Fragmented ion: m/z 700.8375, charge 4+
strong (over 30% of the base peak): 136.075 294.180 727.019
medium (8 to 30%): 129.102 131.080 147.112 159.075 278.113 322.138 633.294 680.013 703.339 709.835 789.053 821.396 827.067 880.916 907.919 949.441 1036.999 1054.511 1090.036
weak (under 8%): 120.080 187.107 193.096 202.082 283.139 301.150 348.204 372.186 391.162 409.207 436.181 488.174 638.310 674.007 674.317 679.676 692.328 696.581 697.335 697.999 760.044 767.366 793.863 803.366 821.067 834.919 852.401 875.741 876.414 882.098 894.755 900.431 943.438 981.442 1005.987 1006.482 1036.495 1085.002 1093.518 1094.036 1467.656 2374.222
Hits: {"TGYNSVAPLHGGIDQHDRDSSIADFK": 0.99}
Modifications: none | Chemical formula: C120H182N36O42 | Monoisotopic mass: 2799.3212 Da | Error: -0.1 ppm | Matched intensity: 75% | Cleavages seen: 15 of 25 | Protein match: RNA helicase (ddx-46, Q965K2) | Protein positions: 574-599 | Taxon: Caenorhabditis elegans | Measured neutral mass: 2799.321 Da | Order not shown by the fragments: G12-D14, Q15-A23
Annotation: 120.080 is imm F; 129.102 is y1-H2O; 131.080 is a2; 136.075 is imm Y; 147.112 is y1; 159.075 is b2; 187.107 is int. SV; 202.082 is int. NS; 278.113 is int. YN; 283.139 is int. NSV-H2O; 294.180 is y2; 301.150 is int. NSV; 322.138 is b3; 348.204 is int. PLH; 372.186 is int. NSVA; 409.207 is y3; 436.181 is b4; 633.294 is y17+++; 696.581 is p-NH3++++; 703.339 is y19+++; 709.835 is y12++; 727.019 is y20+++; 760.044 is y21+++; 789.053 is y22+++; 827.067 is y23+++; 852.401 is y15++; 880.916 is y16++; 900.431 is y25+++; 949.441 is y17++; 1005.987 is y18++; 1006.482 is y18++ isotope; 1054.511 is y19++; 1090.036 is y20++

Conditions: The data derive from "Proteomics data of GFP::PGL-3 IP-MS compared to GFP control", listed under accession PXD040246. The sample was obtained from Caenorhabditis elegans. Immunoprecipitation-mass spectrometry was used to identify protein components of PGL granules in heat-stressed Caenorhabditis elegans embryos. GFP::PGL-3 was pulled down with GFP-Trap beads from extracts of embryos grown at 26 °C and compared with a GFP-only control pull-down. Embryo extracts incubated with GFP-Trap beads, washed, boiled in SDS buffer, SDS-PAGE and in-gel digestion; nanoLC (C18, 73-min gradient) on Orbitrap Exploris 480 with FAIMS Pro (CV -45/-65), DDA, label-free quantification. The sample: material: embryos; treatment: heat stress (26 °C); extract: GFP-Trap immunoprecipitation. enzyme=trypsin. Instrument: Orbitrap Exploris 480 (fragmentation by HCD).